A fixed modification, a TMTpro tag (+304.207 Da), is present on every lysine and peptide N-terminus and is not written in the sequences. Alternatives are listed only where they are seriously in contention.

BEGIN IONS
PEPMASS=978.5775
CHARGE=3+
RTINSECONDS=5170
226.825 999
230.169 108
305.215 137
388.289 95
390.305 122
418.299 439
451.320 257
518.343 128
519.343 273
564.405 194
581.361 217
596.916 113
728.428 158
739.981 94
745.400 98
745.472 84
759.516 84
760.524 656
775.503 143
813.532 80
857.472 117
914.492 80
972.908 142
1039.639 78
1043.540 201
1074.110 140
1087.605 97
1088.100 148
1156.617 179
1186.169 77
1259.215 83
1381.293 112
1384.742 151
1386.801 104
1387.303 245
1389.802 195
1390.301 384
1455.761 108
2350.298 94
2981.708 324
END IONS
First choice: LYFEGELIDAATNKPVIK
Confidence: confident
Mods: only the fixed ones
Backbone bonds with an ion: 13 of 17
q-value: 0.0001
Observed mass: 2932.711 Da
Order not fixed by the main ion series: I8-D9, A11-N13, P15-V16
Peak assignments: 305.215: tag ion, 390.305: a1, 418.299: b1, 451.320: y1, 564.405: y2, 581.361: b2, 596.916: y5^2+, 728.428: b3, 739.981: y8^2+, 760.524: y4, 775.503: y9^2+, 857.472: b4, 914.492: b5, 972.908: parent-NH3^3+, 1043.540: b6, 1087.605: b14^2+, 1088.100: b14^2+ M+1, 1156.617: b7, 1384.742: b9, 1455.761: b10

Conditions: Cleavage enzyme: trypsin. Data were collected on Orbitrap Fusion Lumos.